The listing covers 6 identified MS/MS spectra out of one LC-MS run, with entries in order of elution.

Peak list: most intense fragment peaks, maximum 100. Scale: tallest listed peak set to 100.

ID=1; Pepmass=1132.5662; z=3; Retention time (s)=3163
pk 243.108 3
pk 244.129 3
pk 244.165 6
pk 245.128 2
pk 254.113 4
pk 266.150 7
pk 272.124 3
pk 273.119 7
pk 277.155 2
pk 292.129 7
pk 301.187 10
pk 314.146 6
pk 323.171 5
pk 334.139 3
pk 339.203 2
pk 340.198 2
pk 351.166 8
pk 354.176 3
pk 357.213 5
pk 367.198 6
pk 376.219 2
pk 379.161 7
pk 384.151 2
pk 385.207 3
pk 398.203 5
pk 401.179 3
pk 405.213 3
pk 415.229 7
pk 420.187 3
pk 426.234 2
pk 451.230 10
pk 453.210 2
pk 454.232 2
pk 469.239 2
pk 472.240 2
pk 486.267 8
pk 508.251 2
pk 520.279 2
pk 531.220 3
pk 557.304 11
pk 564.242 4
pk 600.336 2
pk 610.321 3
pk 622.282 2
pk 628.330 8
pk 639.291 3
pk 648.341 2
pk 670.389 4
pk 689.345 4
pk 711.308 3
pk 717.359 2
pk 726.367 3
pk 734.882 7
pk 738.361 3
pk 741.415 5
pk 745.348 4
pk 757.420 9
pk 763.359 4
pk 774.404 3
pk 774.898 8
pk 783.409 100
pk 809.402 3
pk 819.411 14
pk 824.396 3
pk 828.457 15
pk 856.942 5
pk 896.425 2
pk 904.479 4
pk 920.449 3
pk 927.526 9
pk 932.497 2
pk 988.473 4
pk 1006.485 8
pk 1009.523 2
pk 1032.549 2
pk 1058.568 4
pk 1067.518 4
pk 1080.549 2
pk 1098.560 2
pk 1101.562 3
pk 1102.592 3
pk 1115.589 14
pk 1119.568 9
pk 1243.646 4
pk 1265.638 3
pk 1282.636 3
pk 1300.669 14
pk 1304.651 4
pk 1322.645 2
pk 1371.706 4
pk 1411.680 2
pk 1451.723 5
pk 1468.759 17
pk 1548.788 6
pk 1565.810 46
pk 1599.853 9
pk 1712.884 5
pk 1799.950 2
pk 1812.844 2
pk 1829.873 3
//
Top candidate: SGAYPSSISGVIYQSGQFPPAGQGMVASIAANGPK isolated at M+1 - 95%
Labelled peaks: internal GQG (243.108) | internal SGV (244.129) | y2+ (244.165) | internal FP (245.128) | internal PSS-H2O (254.113) | internal PPA (266.150) | internal PSS (272.124) | internal QSG (273.119) | internal IY (277.155) | internal YQ (292.129) | y3+ (301.187) | internal AGQG (314.146) | internal PPAG (323.171) | a4+ (351.166) | internal PAGQ (354.176) | internal ISGV (357.213) | b4+ (379.161) | internal PSSI (385.207) | y4-NH3+ (398.203) | internal QSGQ (401.179) | internal IYQ (405.213) | y4+ (415.229) | internal SGQF (420.187) | internal PPAGQ (451.230) | y5-NH3+ (469.239) | internal PSSIS (472.240) | y5+ (486.267) | internal PPAGQG (508.251) | y6+ (557.304) | y7+ (670.389) | y16-NH3++ (726.367) | y16++ (734.882) | b8-H2O+ (745.348) | y8+ (757.420) | b8+ (763.359) | y17-H2O++ (774.404) | y17-NH3++ (774.898) | y17++ (783.409) | y9+ (828.457) | y18++ (856.942) | y10+ (927.526) | b11-H2O+ (988.473) | b11+ (1006.485) | y11+ (1058.568) | y12-NH3+ (1098.560) | b12-H2O+ (1101.562) | y12+ (1115.589) | b12+ (1119.568) | y13+ (1243.646) | b13+ (1282.636) | y14+ (1300.669) | y15+ (1371.706) | y16-NH3+ (1451.723) | y16+ (1468.759) | y17-NH3+ (1548.788) | y17+ (1565.810) | y18+ (1712.884) | b18-NH3+ (1812.844) | b18+ (1829.873)

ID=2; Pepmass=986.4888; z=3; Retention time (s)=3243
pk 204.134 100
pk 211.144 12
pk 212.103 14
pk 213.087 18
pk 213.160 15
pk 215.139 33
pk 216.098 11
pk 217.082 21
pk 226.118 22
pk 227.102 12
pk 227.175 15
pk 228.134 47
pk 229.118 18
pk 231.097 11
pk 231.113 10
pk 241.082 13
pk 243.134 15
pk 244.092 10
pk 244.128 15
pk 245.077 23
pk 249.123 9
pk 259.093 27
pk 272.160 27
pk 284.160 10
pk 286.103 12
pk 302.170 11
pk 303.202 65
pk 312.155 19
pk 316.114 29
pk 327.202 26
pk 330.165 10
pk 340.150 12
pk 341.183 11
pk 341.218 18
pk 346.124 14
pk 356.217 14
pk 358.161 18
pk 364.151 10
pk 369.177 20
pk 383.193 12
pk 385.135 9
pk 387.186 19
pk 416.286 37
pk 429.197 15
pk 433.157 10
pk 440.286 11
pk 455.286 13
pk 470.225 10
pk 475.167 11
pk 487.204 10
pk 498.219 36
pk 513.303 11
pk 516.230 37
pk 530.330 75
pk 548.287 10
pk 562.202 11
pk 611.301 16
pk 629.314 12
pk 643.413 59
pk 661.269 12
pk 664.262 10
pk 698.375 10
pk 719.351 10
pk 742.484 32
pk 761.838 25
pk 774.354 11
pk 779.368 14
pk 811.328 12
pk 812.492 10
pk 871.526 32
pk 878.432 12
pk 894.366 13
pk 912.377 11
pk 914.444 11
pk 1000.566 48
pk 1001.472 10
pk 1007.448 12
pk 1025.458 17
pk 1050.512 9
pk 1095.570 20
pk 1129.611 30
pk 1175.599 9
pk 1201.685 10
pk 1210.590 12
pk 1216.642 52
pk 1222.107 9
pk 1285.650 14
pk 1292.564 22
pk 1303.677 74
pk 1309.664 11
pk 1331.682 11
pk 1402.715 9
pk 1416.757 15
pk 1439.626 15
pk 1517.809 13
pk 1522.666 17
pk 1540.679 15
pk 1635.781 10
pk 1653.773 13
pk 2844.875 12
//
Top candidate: SIADEIGM[Oxidation]DKSEFTLSSEEEVINLVGK isolated at M+1 - 99%
Labelled peaks: y2+ (204.134) | internal VI (213.160) | internal TL (215.139) | internal SE (217.082) | internal IN (228.134) | internal EV (229.118) | internal EE-CO (231.097) | internal FT-H2O (231.113) | internal EE-H2O (241.082) | internal EI (243.134) | internal DK (244.128) | internal DE (245.077) | internal FT (249.123) | internal EE (259.093) | b3+ (272.160) | internal TLS-H2O (284.160) | internal TLS (302.170) | y3+ (303.202) | internal ADE (316.114) | internal VIN (327.202) | internal DEI-H2O (340.150) | internal INL (341.218) | internal SEE (346.124) | internal DEI (358.161) | internal SEF (364.151) | b4-H2O+ (369.177) | b4+ (387.186) | y4+ (416.286) | internal IADE (429.197) | internal SSEE (433.157) | internal VINL (440.286) | internal SEEE (475.167) | internal EEEV (487.204) | b5-H2O+ (498.219) | y5-NH3+ (513.303) | b5+ (516.230) | y5+ (530.330) | b6-H2O+ (611.301) | b6+ (629.314) | y6+ (643.413) | y7+ (742.484) | b14-H2O++ (761.838) | y8+ (871.526) | y9+ (1000.566) | y10+ (1129.611) | y11+ (1216.642) | b12+ (1292.564) | y12+ (1303.677) | y13+ (1416.757) | b13+ (1439.626) | y14+ (1517.809) | b14-H2O+ (1522.666) | b14+ (1540.679) | b15+ (1653.773)

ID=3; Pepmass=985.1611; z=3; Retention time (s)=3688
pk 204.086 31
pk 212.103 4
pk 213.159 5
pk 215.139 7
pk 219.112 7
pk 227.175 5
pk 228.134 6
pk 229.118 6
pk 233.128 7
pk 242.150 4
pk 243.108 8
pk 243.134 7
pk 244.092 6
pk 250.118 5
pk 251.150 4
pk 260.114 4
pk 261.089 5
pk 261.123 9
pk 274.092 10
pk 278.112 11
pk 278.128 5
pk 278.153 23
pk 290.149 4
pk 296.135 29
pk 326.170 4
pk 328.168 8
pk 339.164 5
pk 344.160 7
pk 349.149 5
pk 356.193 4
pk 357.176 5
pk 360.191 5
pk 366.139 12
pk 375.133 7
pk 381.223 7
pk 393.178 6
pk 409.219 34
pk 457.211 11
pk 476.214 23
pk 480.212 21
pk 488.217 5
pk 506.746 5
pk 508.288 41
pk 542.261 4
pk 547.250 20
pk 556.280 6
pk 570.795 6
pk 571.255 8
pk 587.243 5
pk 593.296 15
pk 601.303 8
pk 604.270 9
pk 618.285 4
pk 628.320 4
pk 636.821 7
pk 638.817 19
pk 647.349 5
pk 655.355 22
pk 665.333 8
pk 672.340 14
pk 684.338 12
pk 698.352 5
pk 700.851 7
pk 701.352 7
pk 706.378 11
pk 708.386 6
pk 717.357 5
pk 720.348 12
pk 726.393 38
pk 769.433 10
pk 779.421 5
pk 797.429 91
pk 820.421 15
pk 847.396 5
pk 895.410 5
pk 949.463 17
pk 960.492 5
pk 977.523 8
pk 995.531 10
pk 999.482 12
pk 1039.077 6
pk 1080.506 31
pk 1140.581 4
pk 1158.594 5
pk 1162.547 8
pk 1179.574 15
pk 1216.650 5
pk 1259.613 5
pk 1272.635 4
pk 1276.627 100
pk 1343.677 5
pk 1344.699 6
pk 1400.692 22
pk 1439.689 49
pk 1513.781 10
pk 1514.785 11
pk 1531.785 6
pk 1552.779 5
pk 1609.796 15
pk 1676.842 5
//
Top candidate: ASHLVFAAPTYNAGIYPVMENLLSDMK isolated at M+1 - 99%
Labelled peaks: internal LV (213.159) | internal FA (219.112) | internal LL (227.175) | internal NL (228.134) | internal AGI (242.150) | internal NAG (243.108) | internal EN (244.092) | internal YN-CO (250.118) | internal HL (251.150) | internal ME (261.089) | y2-NH3+ (261.123) | internal YN (278.112) | b3-H2O+ (278.128) | y2+ (278.153) | internal FAA (290.149) | b3+ (296.135) | internal PVM (328.168) | internal ENL-H2O (339.164) | internal YNA (349.149) | internal NAGI (356.193) | internal ENL (357.176) | internal YPV (360.191) | internal MEN (375.133) | a4+ (381.223) | y3+ (393.178) | b4+ (409.219) | internal PVME (457.211) | internal PTYN (476.214) | y4+ (480.212) | internal MENL (488.217) | b5+ (508.288) | internal PTYNA (547.250) | b11-H2O++ (570.795) | internal PVMEN (571.255) | y5+ (593.296) | internal PTYNAG (604.270) | b12++ (636.821) | y11++ (638.817) | b6+ (655.355) | b13++ (672.340) | internal PVMENL (684.338) | b14++ (700.851) | b14++ isotope (701.352) | y6+ (706.378) | b7-H2O+ (708.386) | y12++ (720.348) | b7+ (726.393) | a8+ (769.433) | b8-H2O+ (779.421) | b8+ (797.429) | y7+ (820.421) | y8+ (949.463) | b10-H2O+ (977.523) | b10+ (995.531) | y9+ (1080.506) | b11-H2O+ (1140.581) | b11+ (1158.594) | y10-NH3+ (1162.547) | y10+ (1179.574) | b12+ (1272.635) | y11+ (1276.627) | b13+ (1343.677) | b14+ (1400.692) | y12+ (1439.689) | b15+ (1513.781) | b15+ isotope (1514.785) | y13+ (1552.779) | y14+ (1609.796) | b16+ (1676.842)

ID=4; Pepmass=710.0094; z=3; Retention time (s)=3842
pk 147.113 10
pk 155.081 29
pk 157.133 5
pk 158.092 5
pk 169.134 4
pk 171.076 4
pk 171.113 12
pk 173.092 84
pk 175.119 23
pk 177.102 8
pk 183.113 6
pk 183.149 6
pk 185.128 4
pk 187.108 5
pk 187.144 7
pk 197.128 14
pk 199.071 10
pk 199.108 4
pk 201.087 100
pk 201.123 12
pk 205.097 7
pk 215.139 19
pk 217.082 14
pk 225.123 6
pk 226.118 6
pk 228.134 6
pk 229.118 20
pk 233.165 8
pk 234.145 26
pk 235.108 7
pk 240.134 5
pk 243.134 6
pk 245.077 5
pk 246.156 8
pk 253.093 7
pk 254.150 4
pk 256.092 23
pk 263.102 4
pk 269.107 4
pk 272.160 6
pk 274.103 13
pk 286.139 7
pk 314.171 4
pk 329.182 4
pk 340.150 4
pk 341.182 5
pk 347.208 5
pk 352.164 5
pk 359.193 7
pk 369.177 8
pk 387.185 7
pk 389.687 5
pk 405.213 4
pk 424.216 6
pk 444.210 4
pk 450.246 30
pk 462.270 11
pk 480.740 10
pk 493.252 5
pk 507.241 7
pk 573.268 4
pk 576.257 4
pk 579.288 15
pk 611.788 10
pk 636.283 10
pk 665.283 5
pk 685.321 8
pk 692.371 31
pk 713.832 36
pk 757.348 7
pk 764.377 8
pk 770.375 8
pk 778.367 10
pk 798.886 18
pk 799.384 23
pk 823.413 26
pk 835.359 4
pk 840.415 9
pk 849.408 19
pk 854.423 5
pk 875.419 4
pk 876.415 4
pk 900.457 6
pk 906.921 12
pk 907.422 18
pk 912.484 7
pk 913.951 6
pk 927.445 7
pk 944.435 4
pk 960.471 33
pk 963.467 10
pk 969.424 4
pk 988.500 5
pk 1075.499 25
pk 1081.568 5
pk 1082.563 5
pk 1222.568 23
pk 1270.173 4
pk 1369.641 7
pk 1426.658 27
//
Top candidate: AEIDTGIGFFDHMLEGFAR isolated at M+2 - 99%
Labelled peaks: y1-NH3+ (158.092) | internal GI (171.113) | a2+ (173.092) | y1+ (175.119) | internal GF-CO (177.102) | internal DT-H2O (199.071) | b2+ (201.087) | internal ID-CO (201.123) | internal GF (205.097) | internal EI-CO (215.139) | internal DT (217.082) | internal EI-H2O (225.123) | internal GIG (228.134) | internal ID (229.118) | internal FD-CO (235.108) | internal EI (243.134) | y2+ (246.156) | internal DH (253.093) | internal TGI-H2O (254.150) | internal DTG-H2O (256.092) | internal FD (263.102) | internal HM (269.107) | internal TGI (272.160) | internal DTG (274.103) | b3+ (314.171) | internal TGIG (329.182) | internal GFF (352.164) | internal IDTG (387.185) | y4+ (450.246) | y8++ (480.740) | y5+ (579.288) | y10++ (611.788) | y11++ (685.321) | y6+ (692.371) | y12++ (713.832) | y13++ (770.375) | y14++ (798.886) | y14++ isotope (799.384) | y7+ (823.413) | y15++ (849.408) | y16++ (906.921) | y16++ isotope (907.422) | y8+ (960.471) | y17++ (963.467) | y9+ (1075.499) | y10+ (1222.568) | y11+ (1369.641) | y12+ (1426.658)

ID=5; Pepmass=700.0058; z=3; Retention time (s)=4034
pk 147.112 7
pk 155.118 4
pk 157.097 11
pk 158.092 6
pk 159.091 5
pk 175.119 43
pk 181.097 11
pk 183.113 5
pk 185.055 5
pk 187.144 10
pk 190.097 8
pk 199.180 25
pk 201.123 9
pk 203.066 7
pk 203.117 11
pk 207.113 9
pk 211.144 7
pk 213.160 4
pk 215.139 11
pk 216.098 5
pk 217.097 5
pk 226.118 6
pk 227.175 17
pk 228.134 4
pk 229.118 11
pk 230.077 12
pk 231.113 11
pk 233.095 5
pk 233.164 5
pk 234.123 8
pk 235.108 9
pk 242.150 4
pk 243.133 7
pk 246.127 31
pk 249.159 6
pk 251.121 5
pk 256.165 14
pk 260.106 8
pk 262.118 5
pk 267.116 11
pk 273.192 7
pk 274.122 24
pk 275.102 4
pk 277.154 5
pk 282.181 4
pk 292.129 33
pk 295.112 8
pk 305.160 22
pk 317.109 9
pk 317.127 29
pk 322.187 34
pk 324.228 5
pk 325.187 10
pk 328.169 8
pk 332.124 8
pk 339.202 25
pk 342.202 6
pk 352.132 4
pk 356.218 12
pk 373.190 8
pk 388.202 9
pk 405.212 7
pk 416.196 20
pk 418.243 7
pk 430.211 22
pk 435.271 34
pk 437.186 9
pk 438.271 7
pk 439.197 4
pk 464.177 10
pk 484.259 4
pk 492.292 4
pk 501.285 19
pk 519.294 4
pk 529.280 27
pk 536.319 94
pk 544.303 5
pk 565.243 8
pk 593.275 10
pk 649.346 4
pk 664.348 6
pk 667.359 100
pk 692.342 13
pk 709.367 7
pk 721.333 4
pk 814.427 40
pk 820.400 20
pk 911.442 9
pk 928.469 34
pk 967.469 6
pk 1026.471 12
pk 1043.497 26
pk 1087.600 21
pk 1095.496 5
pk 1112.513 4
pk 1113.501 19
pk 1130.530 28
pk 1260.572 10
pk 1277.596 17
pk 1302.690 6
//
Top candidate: VGVC[Carbamidomethyl]IYQFSDNFMTLFR isolated at M+1 - 99%
Labelled peaks: b2+ (157.097) | y1-NH3+ (158.092) | y1+ (175.119) | internal SD-H2O (185.055) | internal TL-CO (187.144) | internal SD (203.066) | internal FS-CO (207.113) | internal TL (215.139) | internal FS-H2O (217.097) | internal DN (230.077) | internal MT (233.095) | internal NF-CO (234.123) | internal FS (235.108) | internal C[Carbamidomethyl]I-CO (246.127) | internal IY-CO (249.159) | b3+ (256.165) | internal VC[Carbamidomethyl] (260.106) | internal NF (262.118) | internal C[Carbamidomethyl]I (274.122) | internal IY (277.154) | internal YQ (292.129) | y2-NH3+ (305.160) | internal SDN (317.109) | internal GVC[Carbamidomethyl] (317.127) | y2+ (322.187) | internal VC[Carbamidomethyl]I (373.190) | a4+ (388.202) | internal IYQ (405.212) | b4+ (416.196) | y3-NH3+ (418.243) | internal GVC[Carbamidomethyl]I (430.211) | y3+ (435.271) | internal C[Carbamidomethyl]IY (437.186) | internal YQF (439.197) | internal FSDN (464.177) | a5+ (501.285) | y4-NH3+ (519.294) | b5+ (529.280) | y4+ (536.319) | internal C[Carbamidomethyl]IYQ (565.243) | y5-H2O+ (649.346) | a6+ (664.348) | y5+ (667.359) | b6+ (692.342) | y6+ (814.427) | b7+ (820.400) | y7-NH3+ (911.442) | y7+ (928.469) | b8+ (967.469) | y8-NH3+ (1026.471) | y8+ (1043.497) | y9-H2O+ (1112.513) | y9-NH3+ (1113.501) | y9+ (1130.530) | y10-NH3+ (1260.572) | y10+ (1277.596)

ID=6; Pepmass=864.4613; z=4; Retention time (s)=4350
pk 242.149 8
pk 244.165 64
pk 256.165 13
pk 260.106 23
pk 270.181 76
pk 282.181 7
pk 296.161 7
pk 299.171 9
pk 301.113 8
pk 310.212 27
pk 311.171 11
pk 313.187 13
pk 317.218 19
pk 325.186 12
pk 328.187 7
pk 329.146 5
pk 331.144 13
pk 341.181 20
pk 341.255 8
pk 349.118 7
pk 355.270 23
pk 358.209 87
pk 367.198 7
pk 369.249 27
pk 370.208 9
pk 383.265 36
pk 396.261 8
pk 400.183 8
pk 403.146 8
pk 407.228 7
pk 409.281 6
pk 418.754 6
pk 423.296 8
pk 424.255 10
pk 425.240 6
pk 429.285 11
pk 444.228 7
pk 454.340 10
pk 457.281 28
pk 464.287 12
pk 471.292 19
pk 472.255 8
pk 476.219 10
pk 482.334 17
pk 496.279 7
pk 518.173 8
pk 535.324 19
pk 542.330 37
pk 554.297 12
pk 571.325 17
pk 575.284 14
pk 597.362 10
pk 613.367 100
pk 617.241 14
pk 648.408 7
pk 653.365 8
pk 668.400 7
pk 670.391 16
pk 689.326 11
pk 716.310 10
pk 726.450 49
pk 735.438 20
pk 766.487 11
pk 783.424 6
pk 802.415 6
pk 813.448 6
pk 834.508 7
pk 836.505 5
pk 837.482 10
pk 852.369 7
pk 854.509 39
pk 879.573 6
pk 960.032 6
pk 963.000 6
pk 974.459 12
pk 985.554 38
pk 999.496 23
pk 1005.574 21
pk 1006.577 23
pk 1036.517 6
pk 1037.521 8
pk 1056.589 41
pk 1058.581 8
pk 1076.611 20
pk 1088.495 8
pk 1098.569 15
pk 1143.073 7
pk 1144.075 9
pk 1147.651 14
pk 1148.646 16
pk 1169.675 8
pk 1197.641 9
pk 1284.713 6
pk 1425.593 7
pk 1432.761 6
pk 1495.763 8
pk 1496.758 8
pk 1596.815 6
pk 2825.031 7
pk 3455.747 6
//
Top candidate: IGVIVDADTDVVNDAVKEAM[Oxidation]VNIAMQIAALNPK isolated at M+1 - 95%
Labelled peaks: internal QI (242.149) | y2+ (244.165) | internal IAA (256.165) | internal MQ (260.106) | b3+ (270.181) | internal NIA (299.171) | internal NDA (301.113) | internal VVN (313.187) | internal LNP (325.186) | internal IVD (328.187) | internal VND (329.146) | internal AMQ (331.144) | y3-NH3+ (341.181) | a4+ (355.270) | y3+ (358.209) | internal GVIV (369.249) | internal AALN (370.208) | b4+ (383.265) | internal VNDA (400.183) | internal DADT (403.146) | internal IAMQ (444.228) | a5+ (454.340) | y4+ (471.292) | internal KEAM[Oxidation] (476.219) | b5+ (482.334) | y5+ (542.330) | b6+ (597.362) | y6+ (613.367) | b7+ (668.400) | y7+ (726.450) | b8+ (783.424) | y8-NH3+ (837.482) | y8+ (854.509) | b19++ (963.000) | y9+ (985.554) | b10+ (999.496) | b20++ (1036.517) | y10+ (1056.589) | b11+ (1098.569) | b22++ (1143.073) | y11+ (1169.675) | b12+ (1197.641) | b16+ (1596.815)

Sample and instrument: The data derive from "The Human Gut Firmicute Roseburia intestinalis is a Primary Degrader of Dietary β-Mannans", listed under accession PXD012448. The origin of the sample is Roseburia intestinalis L1-82. Sample conditions: strain: L1-82; genome: PRJNA30005; medium: YCFA with 0.5% glucose; time: mid-exponential phase. The proteins were cleaved with trypsin. Fragment spectra were generated by HCD and measured on Q Exactive.